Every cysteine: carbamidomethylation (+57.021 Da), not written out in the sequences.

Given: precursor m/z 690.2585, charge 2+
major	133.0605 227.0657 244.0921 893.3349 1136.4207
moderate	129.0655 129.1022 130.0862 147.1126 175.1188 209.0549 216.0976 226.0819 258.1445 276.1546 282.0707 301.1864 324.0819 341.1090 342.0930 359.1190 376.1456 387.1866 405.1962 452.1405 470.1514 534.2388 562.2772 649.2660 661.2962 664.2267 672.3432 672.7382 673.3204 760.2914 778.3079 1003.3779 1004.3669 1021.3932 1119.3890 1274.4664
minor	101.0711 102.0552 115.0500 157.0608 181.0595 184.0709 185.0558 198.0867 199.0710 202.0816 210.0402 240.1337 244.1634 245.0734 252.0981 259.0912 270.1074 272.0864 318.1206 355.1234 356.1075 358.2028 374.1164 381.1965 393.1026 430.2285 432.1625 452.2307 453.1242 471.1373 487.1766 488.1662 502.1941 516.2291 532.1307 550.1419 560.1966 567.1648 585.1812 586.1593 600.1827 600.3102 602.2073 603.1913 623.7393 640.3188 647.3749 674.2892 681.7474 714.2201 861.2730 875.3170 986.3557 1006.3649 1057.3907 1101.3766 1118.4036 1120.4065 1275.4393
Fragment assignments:
imm. Q 101.0711
imm. E 102.0552
y1-H2O 129.1022
y1-NH3 130.0862
y1 147.1126
a2 216.0976
b2-H2O 226.0819
b2-NH3 227.0657
b2 244.0921
y2-H2O 258.1445
int EE 259.0912
y2 276.1546
b3-H2O 341.1090
b3-NH3 342.0930
int EDE-H2O 356.1075
b3 359.1190
int EDE 374.1164
y3-H2O 387.1866
y3 405.1962
b4-NH3 470.1514
b4 487.1766
y8-H2O^2+ 502.1941
y4-H2O 516.2291
y4 534.2388
y9-NH3^2+ 560.1966
b5-NH3 585.1812
b5 602.2073
y10-H2O^2+ 623.7393
y5 649.2660
precursor-NH3^2+ 681.7474
b6-NH3 714.2201
y6-H2O 760.2914
y6 778.3079
y7-H2O 875.3170
y7 893.3349
y8-H2O 1003.3779
y8-NH3 1004.3669
y8 1021.3932
y9-H2O 1118.4036
y9-NH3 1119.3890
y9 1136.4207
Interpretation: DQDQDEDEEEK - 99%
Modified residues: none; Elemental formula: C52H78N14O30; Precursor mass error: +1.2 ppm; Intensity explained: 66%; Backbone bonds with an ion: 9 of 10; From protein: General transcription factor IIF subunit 1 (GTF2F1, P35269); Protein's organism: Homo sapiens

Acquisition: The sample comes from Homo sapiens. Proteolysis was carried out with trypsin. Fragmented using HCD.